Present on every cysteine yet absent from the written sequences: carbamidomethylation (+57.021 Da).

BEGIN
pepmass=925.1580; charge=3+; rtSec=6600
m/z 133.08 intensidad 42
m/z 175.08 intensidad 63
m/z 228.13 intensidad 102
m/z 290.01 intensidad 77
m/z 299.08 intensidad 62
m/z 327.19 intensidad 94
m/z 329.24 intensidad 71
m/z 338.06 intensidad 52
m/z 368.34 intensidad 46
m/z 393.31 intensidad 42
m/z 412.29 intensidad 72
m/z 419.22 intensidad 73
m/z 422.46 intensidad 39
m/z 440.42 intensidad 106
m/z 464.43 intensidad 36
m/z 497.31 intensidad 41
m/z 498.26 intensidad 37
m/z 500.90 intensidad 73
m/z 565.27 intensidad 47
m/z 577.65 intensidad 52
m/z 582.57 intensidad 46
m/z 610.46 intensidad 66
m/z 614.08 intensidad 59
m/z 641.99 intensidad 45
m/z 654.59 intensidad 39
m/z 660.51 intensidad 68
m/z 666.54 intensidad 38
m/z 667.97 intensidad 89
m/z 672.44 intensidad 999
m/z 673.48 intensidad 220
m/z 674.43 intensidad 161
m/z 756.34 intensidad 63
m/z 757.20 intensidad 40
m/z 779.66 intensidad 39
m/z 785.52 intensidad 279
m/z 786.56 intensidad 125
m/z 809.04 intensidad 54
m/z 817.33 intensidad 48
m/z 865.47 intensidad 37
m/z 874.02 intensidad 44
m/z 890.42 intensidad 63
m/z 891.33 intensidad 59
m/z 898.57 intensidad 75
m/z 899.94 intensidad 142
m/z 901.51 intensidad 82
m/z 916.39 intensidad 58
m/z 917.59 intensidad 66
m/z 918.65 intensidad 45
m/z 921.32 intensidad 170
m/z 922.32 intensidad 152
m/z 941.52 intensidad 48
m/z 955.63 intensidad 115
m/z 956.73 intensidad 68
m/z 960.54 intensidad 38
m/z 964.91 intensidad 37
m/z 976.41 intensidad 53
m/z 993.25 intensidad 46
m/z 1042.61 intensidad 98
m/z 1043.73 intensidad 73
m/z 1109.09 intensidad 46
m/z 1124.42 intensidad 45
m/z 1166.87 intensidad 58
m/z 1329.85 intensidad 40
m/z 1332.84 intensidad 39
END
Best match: GGLVLGICNGFQILCESGLLPGVLMR
Match probability: 0.99
PTMs: only the fixed ones
Formula: C122H205N33O34S3
Monoisotopic mass: 2772.4489 Da
Matched intensity: 52%
From protein: Phosphoribosylformylglycinamidine synthase subunit PurQ (purQ, A0A1S1P3A1)
Protein positions: 79-104
Measured neutral mass: 2772.452 Da
Identified fragments:
| m/z | ion |
|---|---|
| 175.08 | y1 |
| 228.13 | b3 |
| 327.19 | b4 |
| 393.31 | y7++ |
| 412.29 | a5 |
| 419.22 | y3 |
| 440.42 | b5 |
| 497.31 | b6 |
| 610.46 | b7 |
| 666.54 | y12++ |
| 672.44 | y6 |
| 673.48 | y6 13C |
| 779.66 | y14++ |
| 785.52 | y7 |
| 786.56 | y7 13C |
| 898.57 | y8 |
| 941.52 | b10 |
| 955.63 | y9 |
| 956.73 | y9 13C |
| 1042.61 | y10 |
| 1043.73 | y10 13C |
| 1329.85 | b13 |

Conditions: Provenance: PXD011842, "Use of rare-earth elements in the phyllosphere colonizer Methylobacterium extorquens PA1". organism=Methylorubrum extorquens PA1. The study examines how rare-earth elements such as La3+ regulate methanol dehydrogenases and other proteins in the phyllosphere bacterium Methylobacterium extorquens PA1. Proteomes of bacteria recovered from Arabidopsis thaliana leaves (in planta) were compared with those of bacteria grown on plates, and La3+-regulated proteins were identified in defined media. Sample conditions: strain: PA1; material: bacterial cells. Proteolytic enzyme: trypsin. Peptides were fragmented with HCD and the spectra were recorded on Orbitrap Fusion. Low-resolution MS/MS; allow 0.5 m/z on fragment masses.